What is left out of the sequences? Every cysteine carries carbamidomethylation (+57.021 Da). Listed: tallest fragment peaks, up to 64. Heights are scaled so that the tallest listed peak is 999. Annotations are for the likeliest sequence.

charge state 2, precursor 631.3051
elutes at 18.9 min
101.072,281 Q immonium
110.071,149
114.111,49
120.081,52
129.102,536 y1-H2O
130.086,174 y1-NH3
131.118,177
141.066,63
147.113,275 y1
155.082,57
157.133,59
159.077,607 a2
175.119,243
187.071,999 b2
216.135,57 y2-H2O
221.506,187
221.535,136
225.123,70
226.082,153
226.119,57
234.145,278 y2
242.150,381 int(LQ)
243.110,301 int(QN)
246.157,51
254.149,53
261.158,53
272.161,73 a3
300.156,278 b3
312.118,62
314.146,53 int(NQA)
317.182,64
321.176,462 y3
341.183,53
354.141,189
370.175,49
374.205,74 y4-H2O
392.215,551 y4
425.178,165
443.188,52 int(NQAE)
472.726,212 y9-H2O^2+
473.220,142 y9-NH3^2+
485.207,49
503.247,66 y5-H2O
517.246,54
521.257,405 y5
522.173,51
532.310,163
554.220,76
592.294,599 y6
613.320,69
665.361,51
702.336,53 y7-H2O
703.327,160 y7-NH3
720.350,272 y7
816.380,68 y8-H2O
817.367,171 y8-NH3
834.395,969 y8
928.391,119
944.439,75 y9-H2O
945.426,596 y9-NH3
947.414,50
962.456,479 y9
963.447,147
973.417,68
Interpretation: DALQNQAEASSK
Confidence: 0.99
PTMs: none
Elemental formula: C50H84N16O22
Calculated monoisotopic mass: 1260.5946 Da
Protein's organism: Homo sapiens
Neutral mass: 1260.596 Da

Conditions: The biological material was derived from Homo sapiens. Conditions of this sample: material: liver tissue; method: LC-MS/MS, Q Exactive HF. Fragmentation = HCD.